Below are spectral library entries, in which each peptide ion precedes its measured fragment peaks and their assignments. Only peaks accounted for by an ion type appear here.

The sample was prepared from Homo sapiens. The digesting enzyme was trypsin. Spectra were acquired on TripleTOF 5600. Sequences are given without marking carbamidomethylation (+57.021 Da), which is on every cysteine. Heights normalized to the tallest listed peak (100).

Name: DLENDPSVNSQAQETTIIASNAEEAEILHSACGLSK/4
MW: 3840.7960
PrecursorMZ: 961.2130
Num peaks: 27
86.096 36 L/I immonium
185.094 18 internal-PS
201.124 100 a2
215.138 19 internal-TI
229.120 30 b2
234.146 26 y2
358.161 33 b3
359.120 35 internal-END
398.206 45 internal-PSVN
404.250 19 y4
472.208 21 b4
587.232 41 b5
722.354 78 y7
772.369 17 y14 2+
852.377 31 b8-H2O
859.424 91 y8
908.433 48 y17 2+
943.955 45 y18 2+
972.476 34 y9
1000.488 28 y19 2+
1085.594 40 y10
1196.614 26 y11-H2O
1214.621 24 y11
1268.637 17 y12-NH3
1270.568 22 b12
1285.679 35 y12
1414.703 28 y13
Estimated confidence: secure

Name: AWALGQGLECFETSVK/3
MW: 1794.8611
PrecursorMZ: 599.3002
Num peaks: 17
84.045 31 E-H2O immonium
86.095 100 L/I immonium
120.078 54 F immonium
129.102 16 y1-H2O
147.111 15 y1
230.126 31 a2
258.124 43 b2
333.215 22 y3
434.253 31 y4
442.242 21 b4
563.306 29 y5
684.356 32 b7
710.385 51 y6
870.390 56 y7
999.441 63 y8
1112.543 23 y9
1169.538 15 y10
Estimated confidence: secure

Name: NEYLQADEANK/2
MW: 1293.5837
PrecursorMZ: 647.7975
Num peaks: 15
129.102 18 y1-H2O
136.075 18 Y immonium
216.101 55 a2
226.084 18 b2-H2O
244.092 73 b2
390.128 18 b3-NH3
407.156 67 b3
461.243 42 y4
558.245 20 y5-H2O
576.256 24 y5
639.293 24 parent-NH3 2+
775.373 44 y7
888.427 67 y8
1033.491 32 y9-H2O
1051.518 100 y9
Estimated confidence: secure

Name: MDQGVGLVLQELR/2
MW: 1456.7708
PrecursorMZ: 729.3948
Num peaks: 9
270.184 27 internal-VGL
288.201 33 y2
513.221 12 b5-H2O
545.315 19 y4
658.389 52 y5
757.466 56 y6
927.567 100 y8
1026.626 25 y9
1083.656 43 y10
Estimated confidence: secure